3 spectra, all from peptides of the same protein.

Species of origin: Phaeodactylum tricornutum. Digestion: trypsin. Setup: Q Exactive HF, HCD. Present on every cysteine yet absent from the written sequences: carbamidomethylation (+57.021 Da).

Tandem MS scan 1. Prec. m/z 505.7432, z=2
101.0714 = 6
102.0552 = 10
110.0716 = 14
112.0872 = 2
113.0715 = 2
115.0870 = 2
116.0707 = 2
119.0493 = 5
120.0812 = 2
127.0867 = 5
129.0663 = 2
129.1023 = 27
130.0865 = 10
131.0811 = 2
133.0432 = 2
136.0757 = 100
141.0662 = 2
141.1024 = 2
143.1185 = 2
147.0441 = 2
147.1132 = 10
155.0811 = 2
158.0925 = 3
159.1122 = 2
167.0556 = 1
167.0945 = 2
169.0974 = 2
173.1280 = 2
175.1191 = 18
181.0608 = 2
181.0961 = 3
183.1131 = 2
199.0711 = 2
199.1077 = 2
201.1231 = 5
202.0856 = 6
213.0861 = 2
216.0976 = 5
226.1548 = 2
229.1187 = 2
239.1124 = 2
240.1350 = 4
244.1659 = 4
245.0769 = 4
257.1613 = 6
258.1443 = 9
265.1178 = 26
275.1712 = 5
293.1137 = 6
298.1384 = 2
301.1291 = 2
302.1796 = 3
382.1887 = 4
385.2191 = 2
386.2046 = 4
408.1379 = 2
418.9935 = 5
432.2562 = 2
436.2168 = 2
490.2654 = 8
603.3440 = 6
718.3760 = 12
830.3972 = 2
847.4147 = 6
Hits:
- YEDLSQQK	confident, 99%
Identified fragments:
- 101.0714: immonium Q
- 102.0552: immonium E
- 129.1023: y1-H2O
- 130.0865: y1-NH3
- 136.0757: immonium Y
- 147.1132: y1
- 173.1280: internal LS-CO
- 183.1131: internal LS-H2O
- 201.1231: internal LS
- 216.0976: internal SQ
- 229.1187: internal DL
- 245.0769: internal ED
- 257.1613: y2-H2O
- 258.1443: y2-NH3
- 265.1178: a2
- 275.1712: y2
- 293.1137: b2
- 302.1796: y5²⁺
- 385.2191: y3-H2O
- 386.2046: y3-NH3
- 408.1379: b3
- 490.2654: y4
- 603.3440: y5
- 718.3760: y6
- 830.3972: y7-NH3
- 847.4147: y7

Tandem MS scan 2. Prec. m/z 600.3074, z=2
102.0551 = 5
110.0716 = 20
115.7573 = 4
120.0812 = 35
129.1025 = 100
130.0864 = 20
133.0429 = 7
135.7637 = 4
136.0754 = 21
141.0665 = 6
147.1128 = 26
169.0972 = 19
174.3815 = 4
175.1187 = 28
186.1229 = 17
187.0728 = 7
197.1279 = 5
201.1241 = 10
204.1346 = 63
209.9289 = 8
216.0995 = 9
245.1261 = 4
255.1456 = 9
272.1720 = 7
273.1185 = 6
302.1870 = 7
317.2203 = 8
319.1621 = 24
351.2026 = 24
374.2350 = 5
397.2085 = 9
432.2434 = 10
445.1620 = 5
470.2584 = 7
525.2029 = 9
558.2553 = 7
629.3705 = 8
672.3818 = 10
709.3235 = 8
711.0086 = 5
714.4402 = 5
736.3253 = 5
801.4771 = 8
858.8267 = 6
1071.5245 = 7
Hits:
- KYDGTGNIFGK	confident, 99%
Identified fragments:
- 120.0812: immonium F
- 129.1025: y1-H2O
- 130.0864: y1-NH3
- 136.0754: immonium Y
- 147.1128: y1
- 186.1229: y2-H2O
- 204.1346: y2
- 216.0995: internal GTG
- 273.1185: internal TGN
- 351.2026: y3
- 736.3253: b7

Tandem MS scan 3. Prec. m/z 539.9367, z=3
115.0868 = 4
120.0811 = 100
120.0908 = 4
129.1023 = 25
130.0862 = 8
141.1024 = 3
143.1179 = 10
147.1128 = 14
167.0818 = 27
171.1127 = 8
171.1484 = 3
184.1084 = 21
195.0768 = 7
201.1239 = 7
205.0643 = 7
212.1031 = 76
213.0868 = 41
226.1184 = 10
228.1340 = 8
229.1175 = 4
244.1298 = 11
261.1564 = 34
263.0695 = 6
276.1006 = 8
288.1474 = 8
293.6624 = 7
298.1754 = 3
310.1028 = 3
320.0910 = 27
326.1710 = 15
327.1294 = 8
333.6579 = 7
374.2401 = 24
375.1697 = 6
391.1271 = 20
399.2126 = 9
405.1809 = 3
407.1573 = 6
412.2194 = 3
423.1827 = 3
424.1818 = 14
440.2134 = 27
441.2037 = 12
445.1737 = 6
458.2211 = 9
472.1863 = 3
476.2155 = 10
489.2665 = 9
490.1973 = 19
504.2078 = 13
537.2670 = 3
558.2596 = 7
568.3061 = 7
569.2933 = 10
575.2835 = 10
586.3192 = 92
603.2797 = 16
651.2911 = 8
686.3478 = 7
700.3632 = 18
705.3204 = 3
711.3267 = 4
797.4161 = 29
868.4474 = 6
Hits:
- VAGM[+15.9949]DLFAPNPDINK	confident, 99%
Identified fragments:
- 120.0811: immonium F
- 129.1023: y1-H2O
- 130.0862: y1-NH3
- 143.1179: a2
- 147.1128: y1
- 171.1127: b2
- 184.1084: internal PN-CO
- 201.1239: internal DL-CO
- 205.0643: internal GM[+15.9949]
- 212.1031: internal PN
- 213.0868: internal PD
- 228.1340: b3
- 229.1175: internal DL
- 244.1298: y2-NH3
- 261.1564: y2
- 263.0695: internal M[+15.9949]D
- 276.1006: internal AGM[+15.9949]
- 293.6624: y5²⁺
- 320.0910: internal GM[+15.9949]D
- 326.1710: internal PDI
- 327.1294: internal NPD
- 374.2401: y3
- 375.1697: b4
- 391.1271: internal AGM[+15.9949]D
- 399.2126: y7²⁺
- 424.1818: internal PNPD
- 440.2134: internal NPDI
- 472.1863: b5-H2O
- 489.2665: y4
- 490.1973: b5
- 537.2670: internal PNPDI
- 568.3061: y5-H2O
- 569.2933: y5-NH3
- 575.2835: a6
- 586.3192: y5
- 603.2797: b6
- 686.3478: b7-CH4SO
- 700.3632: y6
- 797.4161: y7
- 868.4474: y8

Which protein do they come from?
Uncharacterized protein (PTTT1_LOCUS38494, A0A8J9X6N9).

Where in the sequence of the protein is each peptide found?
VAGMDLFAPNPDINK (1-15), YEDLSQQK (101-108), KYDGTGNIFGK (109-119).

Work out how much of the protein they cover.
Sequence coverage: 34/126 residues, 27%.